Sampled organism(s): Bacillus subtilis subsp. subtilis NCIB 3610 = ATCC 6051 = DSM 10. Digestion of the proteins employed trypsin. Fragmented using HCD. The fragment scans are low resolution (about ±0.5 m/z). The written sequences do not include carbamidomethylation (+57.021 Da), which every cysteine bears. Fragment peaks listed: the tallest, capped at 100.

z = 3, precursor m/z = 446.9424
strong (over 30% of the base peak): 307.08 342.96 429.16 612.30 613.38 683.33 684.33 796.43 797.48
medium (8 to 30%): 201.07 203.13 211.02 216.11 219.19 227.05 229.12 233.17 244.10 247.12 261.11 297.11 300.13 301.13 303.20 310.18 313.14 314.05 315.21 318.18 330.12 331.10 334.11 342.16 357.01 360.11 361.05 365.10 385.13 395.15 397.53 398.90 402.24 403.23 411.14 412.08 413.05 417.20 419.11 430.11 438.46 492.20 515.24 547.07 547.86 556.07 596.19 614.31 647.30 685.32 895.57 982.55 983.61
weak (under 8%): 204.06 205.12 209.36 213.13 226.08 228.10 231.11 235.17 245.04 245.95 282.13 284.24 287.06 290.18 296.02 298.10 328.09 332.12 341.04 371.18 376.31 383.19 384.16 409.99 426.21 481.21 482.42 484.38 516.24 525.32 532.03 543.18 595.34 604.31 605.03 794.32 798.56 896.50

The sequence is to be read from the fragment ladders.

With a charge of 3+, the precursor at m/z 446.9424 amounts to 1337.805 Da as a neutral molecule.

y series from the C-terminal end, starting value H2O + H+ (19.018):
y2 303.20: +284.18 = a gap consistent with F + H, or H + M(+15.99), or K/Q + R
y3 402.24: +99.04 = V
y4 515.24: +113.00 = L/I
y5 612.30: +97.06 = P
y6 683.33: +71.03 = A
y7 796.43: +113.10 = L/I
y8 895.57: +99.14 = V
y9 982.55: +86.98 = S
From the last y ion to the intact peptide (MH+): 356.26 = a stretch of undetermined residues

For the b series, read from the N-terminus and start from a proton (1.007):
b2 229.12: +228.11 = a gap consistent with D + L/I, or E + V, or M + P, or N + N
b3 357.01: +127.89 = K/Q
b 543.18: +186.17 = a gap consistent with W, or A + D, or E + G, or S + V

Sequence with mass gaps: {228.11}(K/Q)SVLAPLV{284.18}. L stands for leucine or isoleucine, which have the same mass.

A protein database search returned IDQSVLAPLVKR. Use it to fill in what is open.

228.11 = ID (calculated 228.111)
284.18 = KR (calculated 284.196)
Whole peptide: calculated 1337.803 Da, measured 1337.805.

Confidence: near certain, 99%
Fragment matches:
a2 201.07
b2-H2O 211.02
b2 229.12
y2 303.20
y5(2+) 307.08
y6(2+) 342.16
b3 357.01
y3-H2O 384.16
y3-NH3 385.13
y7(2+) 398.90
y3 402.24
y3 isotope 403.23
y9(2+) 492.20
y4 515.24
y4 isotope 516.24
b5 543.18
y10(2+) 556.07
y5-NH3 595.34
y5 612.30
y6 683.33
y7 796.43
y8 895.57
y8 isotope 896.50
y9 982.55